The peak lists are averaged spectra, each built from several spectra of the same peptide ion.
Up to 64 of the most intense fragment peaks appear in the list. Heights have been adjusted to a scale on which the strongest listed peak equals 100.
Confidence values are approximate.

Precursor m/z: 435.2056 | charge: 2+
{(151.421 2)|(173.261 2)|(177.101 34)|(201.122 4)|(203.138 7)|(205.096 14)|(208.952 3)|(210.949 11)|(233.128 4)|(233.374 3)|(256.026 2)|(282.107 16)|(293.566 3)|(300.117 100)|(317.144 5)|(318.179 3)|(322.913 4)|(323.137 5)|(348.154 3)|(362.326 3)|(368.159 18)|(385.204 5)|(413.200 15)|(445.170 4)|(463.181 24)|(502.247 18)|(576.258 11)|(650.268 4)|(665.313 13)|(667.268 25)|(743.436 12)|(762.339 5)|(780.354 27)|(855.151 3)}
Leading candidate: GFYPSDIA
Posterior probability: 99%
Monoisotopic mass: 868.3967 Da
Explained intensity: 78%
Bond coverage: 4 of 7
Residues the ladder does not order: G1-F2, P4-D6
Identified fragments:
a2 177.101
y2 203.138
b2 205.096
int PSD-H2O 282.107
int PSD 300.117
int YPS 348.154
b3 368.159
int PSDI 413.200
int YPSD 463.181
y5 502.247
y6 665.313
b6 667.268
b7-H2O 762.339
b7 780.354

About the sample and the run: Precursors were fragmented using HCD.